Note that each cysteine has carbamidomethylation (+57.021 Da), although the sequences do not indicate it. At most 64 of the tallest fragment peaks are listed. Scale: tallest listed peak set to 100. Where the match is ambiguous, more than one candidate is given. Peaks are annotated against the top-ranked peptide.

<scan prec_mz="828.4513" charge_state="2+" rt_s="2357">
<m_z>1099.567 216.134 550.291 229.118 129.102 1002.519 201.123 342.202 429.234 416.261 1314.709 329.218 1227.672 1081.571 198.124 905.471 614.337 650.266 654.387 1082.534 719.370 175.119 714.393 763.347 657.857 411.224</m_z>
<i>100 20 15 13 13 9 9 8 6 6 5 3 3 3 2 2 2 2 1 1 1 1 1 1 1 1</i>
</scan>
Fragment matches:
175.119  y1
416.261  y4
719.370  y7
905.471  y9
1002.519  y10
1099.567  y11
550.291  y11(2+)
1227.672  y12
614.337  y12(2+)
1314.709  y13
657.857  y13(2+)
714.393  y14(2+)
229.118  b2
342.202  b3
429.234  b4
654.387  b6
1081.571  y11-H2O
1082.534  y11-NH3
411.224  b4-H2O
201.123  a2
198.124  internal-SK-H2O
216.134  internal-SK
329.218  internal-ISK
Sequences that fit:
* DIISKPPSVTSDAAVR: almost certain, 99%
Mods: none
Theoretical neutral mass: 1654.8890 Da
Mass error: -0.6 ppm
Explained intensity: 93%
Protein: PCI domain-containing protein (SMACR_02340, A0A8S8ZYV4)
Protein positions: 30-45
Species: Sordaria macrospora
Observed mass: 1654.888 Da

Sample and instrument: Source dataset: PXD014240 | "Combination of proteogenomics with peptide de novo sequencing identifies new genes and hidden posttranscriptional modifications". Material from Sordaria macrospora was analysed. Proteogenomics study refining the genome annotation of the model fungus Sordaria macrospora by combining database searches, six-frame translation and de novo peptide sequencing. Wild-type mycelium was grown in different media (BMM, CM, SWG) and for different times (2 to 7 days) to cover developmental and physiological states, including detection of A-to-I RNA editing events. Conditions of this sample: strain: R19027 (wild type); genotype: wild type; genome: PRJNA391581; material: mycelium; time: 7 days; medium: BMM liquid medium; method: trypsin digestion, pH 8. The enzyme used for digestion was trypsin.